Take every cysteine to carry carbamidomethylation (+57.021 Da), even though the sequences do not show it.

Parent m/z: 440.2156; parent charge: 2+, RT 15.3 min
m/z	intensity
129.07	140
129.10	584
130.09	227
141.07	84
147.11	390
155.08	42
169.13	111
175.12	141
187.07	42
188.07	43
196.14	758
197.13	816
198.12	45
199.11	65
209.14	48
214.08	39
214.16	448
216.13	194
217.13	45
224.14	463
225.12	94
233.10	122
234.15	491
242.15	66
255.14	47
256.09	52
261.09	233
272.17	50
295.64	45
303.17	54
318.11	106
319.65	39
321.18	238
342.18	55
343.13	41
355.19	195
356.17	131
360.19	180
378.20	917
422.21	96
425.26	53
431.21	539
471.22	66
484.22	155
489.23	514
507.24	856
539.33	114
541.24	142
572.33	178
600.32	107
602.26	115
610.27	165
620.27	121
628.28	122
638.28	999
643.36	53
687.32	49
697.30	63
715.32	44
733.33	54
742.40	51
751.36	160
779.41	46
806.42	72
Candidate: QLMEGSSK (0.99)
Modified residues: none; Chemical formula: C35H62N10O14S; Precursor mass error: -0.1 ppm; Bonds covered: 7 of 7; Protein match: 3-hydroxyisobutyryl-CoA hydrolase, mitochondrial (Hibch, Q8QZS1); Residues: 312-319; Protein's organism: Mus musculus; Precursor neutral mass: 878.417 Da; Order taken from the database: none
Assigned peaks: 129.10: y1-H2O+, 130.09: y1-NH3+, 147.11: y1+, 187.07: int(EG), 214.16: a2+, 216.13: y2-H2O+, 224.14: b2-H2O+, 225.12: b2-NH3+, 233.10: int(ME-CO), 234.15: y2+, 242.15: b2+, 261.09: int(ME), 303.17: y3-H2O+, 318.11: int(MEG), 319.65: y6++, 321.18: y3+, 356.17: b3-NH3+, 360.19: y4-H2O+, 378.20: y4+, 431.21: p-H2O++, 484.22: b4-H2O+, 489.23: y5-H2O+, 507.24: y5+, 541.24: b5-H2O+, 620.27: y6-H2O+, 628.28: b6-H2O+, 638.28: y6+, 751.36: y7+

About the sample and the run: Species: Mus musculus. Sample details: material: liver; extract: carbamyl-lysine peptide immunoenrichment. Enzyme used for proteolysis: trypsin. MS instrument: Orbitrap Fusion Lumos | fragmentation: HCD.